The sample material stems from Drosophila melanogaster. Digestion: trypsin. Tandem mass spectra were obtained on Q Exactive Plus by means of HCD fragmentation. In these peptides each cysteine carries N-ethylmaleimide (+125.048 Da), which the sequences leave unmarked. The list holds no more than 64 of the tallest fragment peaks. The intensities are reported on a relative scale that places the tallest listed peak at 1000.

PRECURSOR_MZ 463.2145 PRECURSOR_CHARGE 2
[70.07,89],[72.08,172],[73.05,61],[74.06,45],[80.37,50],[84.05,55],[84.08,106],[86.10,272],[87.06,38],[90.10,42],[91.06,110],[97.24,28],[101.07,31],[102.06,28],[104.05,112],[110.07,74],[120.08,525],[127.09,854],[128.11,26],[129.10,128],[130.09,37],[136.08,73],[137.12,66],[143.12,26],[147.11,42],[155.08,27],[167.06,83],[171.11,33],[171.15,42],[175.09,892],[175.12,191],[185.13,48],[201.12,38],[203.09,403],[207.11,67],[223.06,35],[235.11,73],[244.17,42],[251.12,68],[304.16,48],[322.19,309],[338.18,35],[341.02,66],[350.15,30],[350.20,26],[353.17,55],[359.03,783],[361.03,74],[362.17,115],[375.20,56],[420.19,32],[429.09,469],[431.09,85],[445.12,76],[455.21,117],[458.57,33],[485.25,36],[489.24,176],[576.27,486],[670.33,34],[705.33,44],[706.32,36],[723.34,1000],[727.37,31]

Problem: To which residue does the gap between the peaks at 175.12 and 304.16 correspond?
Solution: With a residue mass of 129.04, glutamate (E) matches the gap of 129.04.

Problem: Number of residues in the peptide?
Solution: It contains 8 residues.

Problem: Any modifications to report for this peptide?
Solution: None to report.

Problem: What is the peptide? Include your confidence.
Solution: AMFSNAER (almost certain, 99%)

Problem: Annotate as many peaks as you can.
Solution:
175.12: y1 +R
304.16: y2 +E
375.20: y3 +A
489.24: y4 +N
576.27: y5 +S
723.34: y6 +F
362.17: y6 2+
203.09: b2 +AM
350.15: b3 +F
705.33: y6-H2O
706.32: y6-NH3
353.17: y6-H2O 2+
175.09: a2
207.11: int FS-CO
235.11: int FS
420.19: int FSNA
84.05: imm. E-H2O
87.06: imm. N
102.06: imm. E
104.05: imm. M
120.08: imm. F

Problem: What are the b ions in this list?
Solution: b2 and b3.

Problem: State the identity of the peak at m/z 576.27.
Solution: Ion: y5. m/z: 576.27. Corresponds to the last 5 residues (SNAER), charge 1+.

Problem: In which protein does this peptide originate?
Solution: Terminal uridylyltransferase Tailor (Tailor, Q9VI58), residues 14 to 21.

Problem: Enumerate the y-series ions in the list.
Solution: y1, y2, y3, y4, y5 and y6.